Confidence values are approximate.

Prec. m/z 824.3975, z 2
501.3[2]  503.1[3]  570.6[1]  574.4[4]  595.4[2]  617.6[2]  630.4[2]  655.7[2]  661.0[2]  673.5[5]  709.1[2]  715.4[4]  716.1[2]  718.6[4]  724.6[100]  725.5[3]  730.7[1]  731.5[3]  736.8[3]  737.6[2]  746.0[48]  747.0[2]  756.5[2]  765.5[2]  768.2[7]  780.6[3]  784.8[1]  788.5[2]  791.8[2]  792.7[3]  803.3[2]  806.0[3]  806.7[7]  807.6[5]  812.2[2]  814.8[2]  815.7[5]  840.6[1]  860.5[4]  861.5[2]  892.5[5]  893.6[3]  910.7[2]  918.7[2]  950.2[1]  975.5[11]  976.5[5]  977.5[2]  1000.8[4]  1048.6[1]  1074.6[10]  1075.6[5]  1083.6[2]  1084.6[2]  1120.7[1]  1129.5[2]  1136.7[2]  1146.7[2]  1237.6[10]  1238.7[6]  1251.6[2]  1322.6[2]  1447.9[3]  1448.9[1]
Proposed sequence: ISPIYVDETEYYR - 99%
Modified residues: none; Error: -1.4 ppm; Bond coverage: 8 of 12; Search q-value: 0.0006; Source protein: site-specific DNA-methyltransferase (adenine-specific) (SAMN02745229_03904, A0A1M6FG13); Observed mass: 1646.780 Da
Ion assignments: y11^2 at 724.6, y7 at 975.5, y9 at 1237.6, y8 at 1074.6, y12^2 at 768.2, y9 M+1 at 1238.7, b6 at 673.5, y8 M+1 at 1075.6, y7 M+1 at 976.5, prec-H2O^2 at 815.7, b5 at 574.4, y6 at 860.5, y5 at 731.5, y11 at 1447.9, y4 at 630.4, b7 at 788.5, y6 M+1 at 861.5, y11 M+1 at 1448.9

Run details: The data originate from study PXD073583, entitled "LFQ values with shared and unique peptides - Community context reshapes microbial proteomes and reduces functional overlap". Experimental condition: medium: YCFA medium. Digestion protease: trypsin. Fragment ions were generated by CID. Fragment m/z values are accurate only to about 0.5.